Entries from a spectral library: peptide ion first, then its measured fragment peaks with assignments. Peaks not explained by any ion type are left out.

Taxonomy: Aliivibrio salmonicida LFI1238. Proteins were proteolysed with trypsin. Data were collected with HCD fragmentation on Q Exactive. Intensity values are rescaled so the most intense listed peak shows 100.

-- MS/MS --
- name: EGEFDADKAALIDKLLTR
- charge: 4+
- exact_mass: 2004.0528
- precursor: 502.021
m/z|相対強度|帰属
745.456|100.0|y6
389.250|91.3|y3
169.061|60.2|b2-H2O
175.119|57.3|y1
630.429|57.1|y5
244.129|40.9|internal DK
514.967|39.9|y14+++
858.540|36.5|y7
557.353|35.8|y10++
159.076|29.9|a2
276.166|29.2|y2
563.989|28.2|y15+++
476.624|27.8|y13+++
187.071|27.0|b2
315.718|25.4|y5++
429.774|25.4|y7++
373.232|24.1|y6++
486.315|23.2|y8++
298.103|22.8|b3-H2O
521.835|22.6|y9++
263.102|22.1|internal FD
621.401|18.6|y11++
235.108|15.9|internal FD-CO
1042.661|14.9|y9
971.624|13.9|y8
714.432|12.3|y13++
256.165|12.1|internal AAL
772.446|11.5|y14++ isotope
1113.698|11.3|y10
307.205|11.2|y5-NH3++
386.203|11.1|internal ADKA
771.947|10.6|y14++
259.140|10.4|y2-NH3
560.198|10.1|b5-H2O
Assignment confidence: 99%

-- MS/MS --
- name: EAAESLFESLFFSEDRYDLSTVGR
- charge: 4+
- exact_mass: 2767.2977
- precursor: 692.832
m/z|相対強度|帰属
846.404|100.0|y14++
772.869|95.3|y13++
699.336|70.5|y12++
632.373|36.9|y6
533.785|30.6|y9++
201.087|24.8|b2
519.288|20.3|y5
591.299|20.1|y10++
277.118|17.6|internal FE
655.820|16.3|y11++
199.071|16.2|internal ES-H2O
201.123|15.1|internal SL
583.271|14.5|b6-H2O
1011.485|13.7|y17++ isotope
383.155|13.7|b4-H2O
346.140|13.4|internal FES-H2O
902.946|12.8|y15++
233.164|12.6|internal LF-CO
470.188|11.8|b5-H2O
432.256|11.3|y4
601.284|10.7|b6
1010.983|10.1|y17++
254.113|9.1|b3-H2O
288.119|9.0|internal AES
270.108|8.9|internal AES-H2O
837.898|8.8|y14-NH3++
217.082|8.4|internal ES
232.140|8.2|y2
261.159|8.1|internal LF
331.209|7.9|y3
249.123|7.8|internal FE-CO
910.462|7.4|y8
730.335|7.0|b7-H2O
215.113|6.9|y2-NH3
272.124|6.8|b3
364.149|6.7|internal FES
837.398|6.7|y14-H2O++
747.400|6.6|y7
229.118|6.6|internal DL
748.349|6.3|b7
Assignment confidence: 99%

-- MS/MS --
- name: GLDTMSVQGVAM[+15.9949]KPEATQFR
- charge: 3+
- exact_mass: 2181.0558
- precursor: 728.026
m/z|相対強度|帰属
848.425|100.0|y7
171.113|46.2|b2
217.082|21.8|internal DT
1130.594|21.6|y10-CH4SO
976.520|19.6|y8
832.924|18.1|y15++
800.925|16.8|y15-CH4SO++
731.362|16.4|y13-NH3++
286.139|15.4|b3
387.186|14.7|b4
1059.560|14.7|y9-CH4SO
675.844|14.2|y12++
1194.592|14.2|y10
622.330|12.9|y5
228.134|11.6|internal VQ
285.155|11.3|internal VQG
219.080|11.0|internal MS
276.137|9.9|internal M[+15.9949]K
643.846|9.9|y12-CH4SO++
175.119|9.7|y1
1286.685|9.2|y12-CH4SO
227.102|8.9|internal PE
369.177|8.8|b4-H2O
157.097|8.2|internal GV
597.800|8.2|y10++
739.874|7.9|y13++
189.087|7.9|internal DT-CO
789.409|7.8|y14++
757.409|7.6|y14-CH4SO++
707.875|7.3|y13-CH4SO++
1350.682|7.2|y12
1123.556|7.0|y9
372.187|6.9|internal SVQG
730.869|6.8|y13-H2O++
199.108|6.4|internal PE-CO
205.100|6.3|internal TM-CO
159.113|6.3|internal SV-CO
866.445|6.1|y16-CH4SO++
898.444|6.1|y16++
751.373|5.8|y6
1006.481|5.8|y18++
268.129|5.8|b3-H2O
199.071|5.5|internal DT-H2O
187.108|5.4|internal SV
347.174|5.4|internal AM[+15.9949]K
233.095|5.3|internal TM
488.764|5.3|y8++
551.293|5.2|y4
Assignment confidence: 99%